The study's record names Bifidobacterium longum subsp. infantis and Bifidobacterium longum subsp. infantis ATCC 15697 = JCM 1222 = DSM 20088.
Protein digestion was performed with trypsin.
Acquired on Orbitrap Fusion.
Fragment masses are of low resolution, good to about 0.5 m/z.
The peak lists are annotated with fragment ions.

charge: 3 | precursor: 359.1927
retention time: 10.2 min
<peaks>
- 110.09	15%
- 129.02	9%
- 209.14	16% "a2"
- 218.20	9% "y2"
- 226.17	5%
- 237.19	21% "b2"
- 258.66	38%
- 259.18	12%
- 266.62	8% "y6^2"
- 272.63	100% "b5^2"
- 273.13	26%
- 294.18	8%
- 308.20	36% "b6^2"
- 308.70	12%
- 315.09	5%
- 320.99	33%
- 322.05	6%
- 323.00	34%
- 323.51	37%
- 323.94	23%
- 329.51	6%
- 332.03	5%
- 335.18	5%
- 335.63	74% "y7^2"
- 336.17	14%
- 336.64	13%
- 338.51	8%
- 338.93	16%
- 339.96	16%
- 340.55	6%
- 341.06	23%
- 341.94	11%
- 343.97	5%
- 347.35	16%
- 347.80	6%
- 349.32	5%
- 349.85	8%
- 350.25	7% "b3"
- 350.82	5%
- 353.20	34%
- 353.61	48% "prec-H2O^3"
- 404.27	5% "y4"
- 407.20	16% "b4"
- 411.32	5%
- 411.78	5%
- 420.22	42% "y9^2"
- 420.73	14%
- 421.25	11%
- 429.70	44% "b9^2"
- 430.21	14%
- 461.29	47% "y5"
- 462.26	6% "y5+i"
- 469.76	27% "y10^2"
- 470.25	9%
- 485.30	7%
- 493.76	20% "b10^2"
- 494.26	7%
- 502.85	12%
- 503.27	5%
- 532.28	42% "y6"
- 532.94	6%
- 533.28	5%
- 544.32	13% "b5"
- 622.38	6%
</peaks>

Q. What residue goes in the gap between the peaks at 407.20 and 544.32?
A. The distance between the peaks is 137.12, which fits the residue mass of histidine (H), 137.06.

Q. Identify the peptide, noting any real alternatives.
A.
#1 HVLGHAGADKA [near certain, 99%]

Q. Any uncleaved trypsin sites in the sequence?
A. 1, on the C-terminal side of K10.

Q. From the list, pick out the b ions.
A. b2, b3, b4, b5, b6, b9 and b10.

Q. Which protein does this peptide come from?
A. Peptidase M22, glycoprotease (Blon_1017, B7GQN3, Bifidobacterium longum), residues 262 to 272.

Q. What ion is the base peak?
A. You are looking at b5^2 at m/z 272.63, which corresponds to the first 5 residues (HVLGH), charge 2+.